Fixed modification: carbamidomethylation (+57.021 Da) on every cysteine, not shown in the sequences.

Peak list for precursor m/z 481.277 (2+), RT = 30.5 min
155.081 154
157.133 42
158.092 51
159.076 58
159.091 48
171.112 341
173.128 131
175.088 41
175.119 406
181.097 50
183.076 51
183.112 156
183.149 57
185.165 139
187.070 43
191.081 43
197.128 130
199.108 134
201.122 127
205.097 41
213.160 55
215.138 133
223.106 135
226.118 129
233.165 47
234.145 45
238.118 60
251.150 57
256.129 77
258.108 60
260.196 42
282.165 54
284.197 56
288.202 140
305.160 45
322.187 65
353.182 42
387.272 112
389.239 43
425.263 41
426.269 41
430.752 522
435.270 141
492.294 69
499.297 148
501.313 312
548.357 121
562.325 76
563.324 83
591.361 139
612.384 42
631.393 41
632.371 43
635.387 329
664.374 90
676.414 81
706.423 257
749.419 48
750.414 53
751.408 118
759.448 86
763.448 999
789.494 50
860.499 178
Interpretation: TPGASIIFR, near certain, 99%
Mods: none; Molecular formula: C44H72N12O12; Bond coverage: 8 of 8; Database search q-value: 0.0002; Measured neutral mass: 960.539 Da
Fragment ions: 155.081 int. PG, 158.092 y1-NH3, 159.076 int. AS, 171.112 a2, 173.128 int. SI-CO, 175.119 y1, 181.097 b2-H2O, 183.112 int. SI-H2O, 199.108 b2, 201.122 int. SI, 226.118 int. PGA, 238.118 b3-H2O, 256.129 b3, 305.160 y2-NH3, 322.187 y2, 430.752 y8(2+), 435.270 y3, 548.357 y4, 635.387 y5, 706.423 y6, 763.448 y7, 860.499 y8

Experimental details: organism=Nicotiana benthamiana. For digestion, trypsin was used. Fragment spectra were generated by HCD and measured on Q Exactive.